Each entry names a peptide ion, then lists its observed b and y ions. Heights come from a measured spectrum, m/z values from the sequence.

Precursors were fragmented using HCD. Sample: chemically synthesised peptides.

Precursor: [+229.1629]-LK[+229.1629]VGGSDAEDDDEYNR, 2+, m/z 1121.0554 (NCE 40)
175.1190, 42% <y1>
289.1619, 8% <y2>
343.2543, 24% <b1>
452.2252, 33% <y3>
581.2678, 100% <y4>
593.8635, 4% <b8++>
658.3847, 8% <b9++>
696.2947, 71% <y5>
700.5121, 54% <b2>
715.8982, 8% <b10++>
773.4117, 15% <b11++>
799.5806, 13% <b3>
811.3217, 49% <y6>
830.9252, 26% <b12++>
856.6021, 7% <b4>
895.4465, 8% <b13++>
913.6235, 5% <b5>
926.3486, 17% <y7>
949.9319, 4% <y15++>
1000.6555, 3% <b6>
1055.3912, 3% <y8>
1115.6825, 31% <b7>
1126.4283, 56% <y9>
1186.7196, 3% <b8>
1241.4553, 4% <y10>
1315.7622, 5% <b9>
1328.4873, 2% <y11>
1385.5088, 3% <y12>
1430.7892, 8% <b10>
1442.5303, 10% <y13>
1541.5986, 6% <y14>
1545.8160, 5% <b11>
1660.8430, 4% <b12>

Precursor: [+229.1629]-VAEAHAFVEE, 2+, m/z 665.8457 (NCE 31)
277.1030, 3% <y2>
329.2386, 1% <b1>
369.2108, 52% <b5++>
376.1714, 3% <y3>
404.7294, 100% <b6++>
478.2636, 70% <b7++>
523.2399, 1% <y4>
527.7978, 28% <b8++>
529.3184, 6% <b3>
592.3191, 20% <b9++>
600.3555, 12% <b4>
737.4144, 8% <b5>
808.4515, 6% <b6>
955.5199, 2% <b7>

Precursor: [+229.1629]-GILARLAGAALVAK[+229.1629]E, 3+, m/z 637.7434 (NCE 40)
148.0604, 3% <y1>
253.1628, 3% <y2++>
287.1917, 17% <b1>
370.7527, 40% <b5++>
400.2757, 25% <b2>
427.2947, 3% <b6++>
462.8132, 6% <b7++>
491.3240, 9% <b8++>
505.3183, 44% <y2>
513.3598, 42% <b3>
526.8425, 19% <b9++>
562.3611, 53% <b10++>
576.3555, 100% <y3>
584.3969, 23% <b4>
586.3660, 2% <y10++>
618.9031, 66% <b11++>
668.4373, 50% <b12++>
675.4238, 65% <y4>
699.9351, 3% <y12++>
703.9559, 24% <b13++>
740.4980, 4% <b5>
756.4772, 7% <y13++>
788.5079, 24% <y5>
813.0192, 11% <y14++>
859.5450, 17% <y6>
924.6192, 2% <b7>
930.5822, 5% <y7>
987.6036, 13% <y8>
1052.6777, 4% <b9>
1058.6407, 10% <y9>
1123.7148, 9% <b10>
1171.7247, 8% <y10>
1236.7990, 9% <b11>
1335.8674, 6% <b12>
1406.9045, 5% <b13>

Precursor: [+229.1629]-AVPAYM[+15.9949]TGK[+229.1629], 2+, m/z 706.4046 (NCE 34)
301.2073, 58% <b1>
376.2757, 5% <y1>
400.2757, 100% <b2>
422.7254, 1% <y5++>
433.2972, 15% <y2>
497.3285, 1% <b3>
506.7704, 8% <y7++>
534.3448, 10% <y3>
556.3046, 3% <y8++>
568.3656, 6% <b4>
681.3802, 3% <y4>
731.4290, 4% <b5>
844.4436, 2% <y5>
878.4644, 1% <b6>
1012.5335, 20% <y7>
1111.6019, 2% <y8>

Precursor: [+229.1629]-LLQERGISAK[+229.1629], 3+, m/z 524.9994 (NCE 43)
267.6761, 1% <y3++>
343.2543, 72% <b1>
376.2757, 61% <y1>
430.7794, 25% <y6++>
435.2740, 24% <b5++>
447.3128, 46% <y2>
456.3383, 64% <b2>
463.7847, 8% <b6++>
495.3007, 5% <y7++>
520.3267, 5% <b7++>
534.3448, 100% <y3>
559.3300, 8% <y8++>
563.8427, 7% <b8++>
584.3969, 43% <b3>
599.3613, 5% <b9++>
615.8720, 23% <y9++>
647.4290, 11% <y4>
704.4504, 37% <y5>
713.4395, 25% <b4>